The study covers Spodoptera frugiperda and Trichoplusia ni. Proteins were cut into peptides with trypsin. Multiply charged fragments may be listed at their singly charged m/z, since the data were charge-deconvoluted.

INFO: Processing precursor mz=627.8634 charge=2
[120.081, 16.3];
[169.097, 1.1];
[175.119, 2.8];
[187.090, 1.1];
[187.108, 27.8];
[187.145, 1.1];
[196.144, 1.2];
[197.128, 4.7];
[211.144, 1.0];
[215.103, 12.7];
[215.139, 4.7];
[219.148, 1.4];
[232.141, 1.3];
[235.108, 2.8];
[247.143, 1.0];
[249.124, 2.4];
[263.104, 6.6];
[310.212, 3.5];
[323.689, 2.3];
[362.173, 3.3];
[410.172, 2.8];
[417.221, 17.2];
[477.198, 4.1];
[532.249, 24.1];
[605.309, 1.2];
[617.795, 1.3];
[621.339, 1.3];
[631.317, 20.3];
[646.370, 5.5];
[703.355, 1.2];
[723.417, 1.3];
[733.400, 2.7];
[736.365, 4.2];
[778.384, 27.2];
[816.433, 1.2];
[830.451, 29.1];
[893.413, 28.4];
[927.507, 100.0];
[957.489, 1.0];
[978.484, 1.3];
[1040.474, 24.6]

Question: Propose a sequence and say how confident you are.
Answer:
1) ITIPPSPFLNR | 99%

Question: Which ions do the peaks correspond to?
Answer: 175.119 (y1), 646.370 (y5), 323.689 (y5++), 733.400 (y6), 830.451 (y7), 927.507 (y8), 215.139 (b2), 197.128 (b2-H2O), 310.212 (b3-H2O), 187.145 (a2), 211.144 (IP internal), 120.081 (imm. F)